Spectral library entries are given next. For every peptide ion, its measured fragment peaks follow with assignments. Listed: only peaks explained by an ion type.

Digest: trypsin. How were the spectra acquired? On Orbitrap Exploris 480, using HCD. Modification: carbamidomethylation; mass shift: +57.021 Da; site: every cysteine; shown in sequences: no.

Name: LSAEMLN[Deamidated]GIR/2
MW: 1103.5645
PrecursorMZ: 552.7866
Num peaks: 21
131.080 13 int. SA-CO
158.091 15 y1-NH3
159.076 18 int. SA
173.091 17 int. AE-CO
173.127 69 a2
175.118 45 y1
183.112 49 b2-H2O
201.086 33 int. AE
201.122 51 b2
254.148 28 b3-H2O
288.119 18 int. SAE
345.222 100 y3
401.202 7 b4
443.226 11 y4-NH3
460.248 80 y4
573.332 62 y5
704.373 71 y6
815.403 9 y7-H2O
833.413 49 y7
973.473 7 y9-H2O
991.482 72 y9
Match probability: 0.99

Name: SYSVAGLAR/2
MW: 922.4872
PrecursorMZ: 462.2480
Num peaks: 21
136.075 24 Y immonium
143.117 3 int. VA-CO
158.092 3 y1-NH3
159.112 10 int. SV-CO
169.096 5 int. SV-H2O
171.112 4 int. VA
175.118 16 y1
187.107 5 int. SV
223.106 100 a2
229.130 5 y2-NH3
242.148 4 int. AGL
246.155 3 y2
251.101 20 b2
320.122 15 b3-H2O
338.134 6 b3
416.260 17 y4
470.270 3 y5-NH3
487.296 47 y5
586.363 18 y6
656.373 3 y7-NH3
673.395 82 y7
Match probability: 0.99

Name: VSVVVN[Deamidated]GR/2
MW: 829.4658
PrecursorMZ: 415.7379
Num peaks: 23
158.092 2 y1-NH3
159.112 48 a2
169.096 9 b2-H2O
171.148 23 int. VV-CO
175.118 13 y1
187.107 41 b2
199.143 13 int. VV
215.113 3 y2-NH3
232.139 100 y2
268.164 34 b3-H2O
286.175 12 b3
298.211 2 int. VVV
329.154 3 y3-H2O
330.140 12 y3-NH3
347.165 52 y3
357.249 3 a4
385.243 3 b4
429.210 5 y4-NH3
446.233 69 y4
545.301 68 y5
644.369 36 y6
713.390 4 y7-H2O
731.400 52 y7
Match probability: 0.99

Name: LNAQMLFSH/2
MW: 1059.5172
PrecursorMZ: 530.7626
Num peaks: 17
110.071 41 H immonium
120.080 69 F immonium
156.076 100 y1
200.138 20 a2
211.107 29 b2-NH3
225.097 20 y2-H2O
228.133 67 b2
243.107 81 y2
299.170 33 b3
314.146 11 int. NAQ
331.142 16 int. AQM
390.174 46 y3
503.258 27 y4
634.297 33 y5
745.330 12 y6-NH3
833.401 29 y7
947.436 11 y8
Match probability: 0.99